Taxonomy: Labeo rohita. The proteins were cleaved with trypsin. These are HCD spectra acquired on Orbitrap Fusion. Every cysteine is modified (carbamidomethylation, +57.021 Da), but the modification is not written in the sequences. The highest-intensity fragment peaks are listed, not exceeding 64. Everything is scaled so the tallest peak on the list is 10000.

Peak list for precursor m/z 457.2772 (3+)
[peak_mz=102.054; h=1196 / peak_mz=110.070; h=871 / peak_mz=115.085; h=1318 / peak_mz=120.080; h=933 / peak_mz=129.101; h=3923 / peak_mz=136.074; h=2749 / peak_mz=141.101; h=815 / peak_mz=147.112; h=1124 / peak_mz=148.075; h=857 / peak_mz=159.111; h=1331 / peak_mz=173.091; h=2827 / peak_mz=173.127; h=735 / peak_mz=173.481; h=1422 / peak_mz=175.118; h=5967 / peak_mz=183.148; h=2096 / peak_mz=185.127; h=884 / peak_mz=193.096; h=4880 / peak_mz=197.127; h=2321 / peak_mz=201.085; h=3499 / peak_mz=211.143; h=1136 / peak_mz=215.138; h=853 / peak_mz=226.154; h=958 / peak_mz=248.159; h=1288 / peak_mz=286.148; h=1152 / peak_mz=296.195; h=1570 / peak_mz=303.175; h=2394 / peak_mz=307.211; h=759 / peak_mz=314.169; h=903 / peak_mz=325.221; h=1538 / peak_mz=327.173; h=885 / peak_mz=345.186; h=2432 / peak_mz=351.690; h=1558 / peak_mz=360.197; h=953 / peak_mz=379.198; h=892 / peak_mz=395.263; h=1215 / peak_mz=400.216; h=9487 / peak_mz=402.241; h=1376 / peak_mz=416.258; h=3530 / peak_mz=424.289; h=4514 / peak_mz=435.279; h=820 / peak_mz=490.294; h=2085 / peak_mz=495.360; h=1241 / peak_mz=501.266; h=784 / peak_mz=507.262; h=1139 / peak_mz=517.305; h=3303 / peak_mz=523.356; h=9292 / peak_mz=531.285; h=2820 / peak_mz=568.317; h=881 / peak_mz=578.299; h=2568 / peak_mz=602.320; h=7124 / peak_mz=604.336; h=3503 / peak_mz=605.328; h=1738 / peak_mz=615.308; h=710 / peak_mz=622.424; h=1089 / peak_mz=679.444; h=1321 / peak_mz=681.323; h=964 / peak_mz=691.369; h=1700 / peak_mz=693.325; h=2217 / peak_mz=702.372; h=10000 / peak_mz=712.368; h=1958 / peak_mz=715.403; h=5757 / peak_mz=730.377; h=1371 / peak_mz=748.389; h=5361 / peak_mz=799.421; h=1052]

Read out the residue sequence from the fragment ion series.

Precursor m/z = 457.2772, charge = 3+, neutral mass = 1368.810 Da.

y series read C-terminus first; origin at water plus a proton (19.018):
y1 175.118: +156.100 = R
y2 303.175: +128.057 = Q
y3 416.258: +113.083 = L/I
y4 517.305: +101.047 = T
y5 604.336: +87.031 = S
y6 691.369: +87.033 = S
y7 748.389: +57.020 = G
The whole peptide (MH+) lies 621.43 above the last y ion, matching residues not identified by this step

The b ions, taken from the N-terminus, build up from a proton (1.007):
b2 226.154: +225.147 = maybe K + P; order not shown
b3 325.221: +99.067 = V
b4 424.289: +99.068 = V
b5 523.356: +99.067 = V
b6 622.424: +99.068 = V
b7 679.444: +57.020 = G

Together the steps give {225.147}VVVVGSSTLQR, with each open stretch written as its mass. L stands for leucine or isoleucine, which have the same mass.

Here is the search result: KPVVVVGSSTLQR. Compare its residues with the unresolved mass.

225.147: KP, 225.148 by calculation
Total: 1368.809 Da calculated, 1368.810 Da from the precursor.

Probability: 99%
Ion assignments:
175.118,y1
226.154,b2
286.148,y2-NH3
296.195,int. PVV
303.175,y2
307.211,b3-H2O
325.221,b3
395.263,int. PVVV
416.258,y3
424.289,b4
495.360,a5
517.305,y4
523.356,b5
604.336,y5
622.424,b6
679.444,b7
691.369,y6
730.377,y7-H2O
748.389,y7
Likely also present: AEIAELNR/2 at m/z 458.25, with b2 201.085, b3 314.169, y3 402.241, y4 531.285, y5 602.320, y6 715.403